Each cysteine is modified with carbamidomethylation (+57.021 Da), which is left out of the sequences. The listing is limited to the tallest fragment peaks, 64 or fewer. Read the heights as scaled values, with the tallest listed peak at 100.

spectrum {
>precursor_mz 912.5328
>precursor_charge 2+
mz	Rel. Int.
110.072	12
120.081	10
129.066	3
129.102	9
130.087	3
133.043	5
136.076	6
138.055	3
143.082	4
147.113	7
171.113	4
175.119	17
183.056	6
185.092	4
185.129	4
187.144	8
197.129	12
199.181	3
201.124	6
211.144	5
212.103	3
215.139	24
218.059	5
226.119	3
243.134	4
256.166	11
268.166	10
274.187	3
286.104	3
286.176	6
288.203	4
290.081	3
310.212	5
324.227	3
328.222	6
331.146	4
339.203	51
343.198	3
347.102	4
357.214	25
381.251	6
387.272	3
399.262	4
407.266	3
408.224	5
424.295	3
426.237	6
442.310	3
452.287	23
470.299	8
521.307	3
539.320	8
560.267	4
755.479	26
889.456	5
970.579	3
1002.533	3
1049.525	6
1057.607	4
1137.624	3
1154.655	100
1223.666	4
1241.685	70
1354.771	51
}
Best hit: AAITILSPSSQPGTLIVR [high, 99%]
Modified residues: none
Calculated mass: 1823.0516 Da
Explained intensity: 74%
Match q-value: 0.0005
Observed mass: 1823.051 Da
Order not shown by the fragments: S9-Q11, P12-G13, T14-L15
Explained peaks:
1154.655	y(11)
1241.685	y(12)
1354.771	y(13)
339.203	b(4)-H2O
755.479	y(7)
357.214	b(4)
215.139	int(IT)
452.287	b(5)-H2O
175.119	y(1)
197.129	int(IT-H2O)
256.166	b(3)
268.166	int(AIT-H2O)
470.299	b(5)
187.144	int(IT-CO)
201.124	int(LS)
328.222	int(ITI)
286.176	int(AIT)
310.212	int(ITI-H2O)
1057.607	y(10)
1223.666	b(13)
143.082	b(2)
399.262	int(AITI)
185.129	int(AI)
185.092	int(SP)
274.187	y(2)
226.119	int(QP)
387.272	y(3)
1137.624	y(11)-NH3

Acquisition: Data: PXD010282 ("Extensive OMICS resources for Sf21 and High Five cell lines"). Organisms in this study: Spodoptera frugiperda and Trichoplusia ni. Sample details: strain: Sf21; material: cells; extract: tryptic peptides, high pH reversed-phase prefractionated; method: MaxQuant Andromeda peak list, HCD FTMS. Cleaved with trypsin. Fragment peaks have been charge-reduced to 1+ wherever their charge could be determined.